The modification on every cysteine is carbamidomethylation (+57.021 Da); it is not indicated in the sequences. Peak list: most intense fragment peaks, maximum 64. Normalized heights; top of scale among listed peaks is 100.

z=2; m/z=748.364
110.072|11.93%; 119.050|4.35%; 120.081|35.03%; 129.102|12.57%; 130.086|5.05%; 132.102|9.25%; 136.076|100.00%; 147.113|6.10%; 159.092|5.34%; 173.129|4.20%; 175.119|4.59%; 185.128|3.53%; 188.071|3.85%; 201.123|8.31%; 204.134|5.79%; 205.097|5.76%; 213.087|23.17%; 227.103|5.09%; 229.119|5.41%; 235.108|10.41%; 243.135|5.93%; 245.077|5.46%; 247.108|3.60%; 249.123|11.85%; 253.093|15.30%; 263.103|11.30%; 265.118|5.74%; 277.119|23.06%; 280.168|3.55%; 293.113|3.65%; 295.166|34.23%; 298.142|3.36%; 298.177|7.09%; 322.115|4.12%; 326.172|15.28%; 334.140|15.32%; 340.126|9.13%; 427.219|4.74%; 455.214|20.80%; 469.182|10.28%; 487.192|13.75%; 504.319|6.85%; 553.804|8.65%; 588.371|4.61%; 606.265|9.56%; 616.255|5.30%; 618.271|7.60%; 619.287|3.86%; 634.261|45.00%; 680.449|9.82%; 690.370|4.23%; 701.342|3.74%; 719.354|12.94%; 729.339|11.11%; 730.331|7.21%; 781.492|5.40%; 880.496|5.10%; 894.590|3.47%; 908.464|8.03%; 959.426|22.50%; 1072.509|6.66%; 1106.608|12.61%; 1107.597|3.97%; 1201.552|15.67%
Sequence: DHSFFIPDIEYL
Match confidence: almost certain, 99%
Modified residues: none
Bonds covered: 8 of 11
Protein match: Cytoplasmic 60S subunit biogenesis factor ZNF622 (ZNF622, Q969S3)
Protein's organism: Homo sapiens
Measured neutral mass: 1494.713 Da
Residues the ladder does not order: D1-H2, I6-D8
Ion assignments:
132.10 → y1
295.17 → y2
253.09 → b2
340.13 → b3
487.19 → b4
634.26 → b5
959.43 → b8
1072.51 → b9
1201.55 → b10
322.12 → b3-H2O
469.18 → b4-H2O
616.26 → b5-H2O
729.34 → b6-H2O
606.27 → a5
201.12 → int(DI-CO)
213.09 → int(PD)
229.12 → int(DI)
235.11 → int(SF)
243.14 → int(IE)
265.12 → int(EY-CO)
293.11 → int(EY)
326.17 → int(IPD)
455.21 → int(PDIE)
110.07 → immonium H
120.08 → immonium F
136.08 → immonium Y

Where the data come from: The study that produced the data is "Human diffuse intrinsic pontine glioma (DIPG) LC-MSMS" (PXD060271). Sampled organism(s): Homo sapiens. The sample was digested using trypsin. Instrument = Q Exactive HF; fragmentation = HCD.